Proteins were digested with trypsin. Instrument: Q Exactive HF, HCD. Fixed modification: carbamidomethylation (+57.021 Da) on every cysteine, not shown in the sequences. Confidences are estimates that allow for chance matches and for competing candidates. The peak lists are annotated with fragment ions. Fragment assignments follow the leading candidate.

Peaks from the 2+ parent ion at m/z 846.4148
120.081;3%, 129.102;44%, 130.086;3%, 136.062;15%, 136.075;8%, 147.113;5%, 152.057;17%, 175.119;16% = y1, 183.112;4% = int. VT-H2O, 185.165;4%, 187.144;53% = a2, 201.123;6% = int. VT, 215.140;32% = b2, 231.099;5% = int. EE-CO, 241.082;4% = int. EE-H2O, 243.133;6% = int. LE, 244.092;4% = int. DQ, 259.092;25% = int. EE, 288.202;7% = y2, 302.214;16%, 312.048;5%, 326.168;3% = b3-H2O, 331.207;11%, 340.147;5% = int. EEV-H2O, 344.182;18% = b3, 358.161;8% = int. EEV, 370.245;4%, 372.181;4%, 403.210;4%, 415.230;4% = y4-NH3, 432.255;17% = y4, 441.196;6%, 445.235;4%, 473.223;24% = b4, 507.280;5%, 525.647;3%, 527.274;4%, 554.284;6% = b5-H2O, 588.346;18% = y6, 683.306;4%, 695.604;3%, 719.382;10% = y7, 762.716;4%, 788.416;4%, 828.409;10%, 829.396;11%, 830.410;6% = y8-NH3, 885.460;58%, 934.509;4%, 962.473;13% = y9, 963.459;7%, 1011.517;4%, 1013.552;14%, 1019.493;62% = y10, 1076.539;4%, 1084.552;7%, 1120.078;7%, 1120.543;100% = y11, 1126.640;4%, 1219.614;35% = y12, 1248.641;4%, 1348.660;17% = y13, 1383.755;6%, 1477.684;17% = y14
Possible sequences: {"TLEEVTGDQMGVSGLR": "99%"}
Modifications: none; Cleavages seen: 11 of 15; Observed mass: 1690.815 Da; Residues the ladder does not order: T1-L2, D8-Q9, G11-V12, S13-G14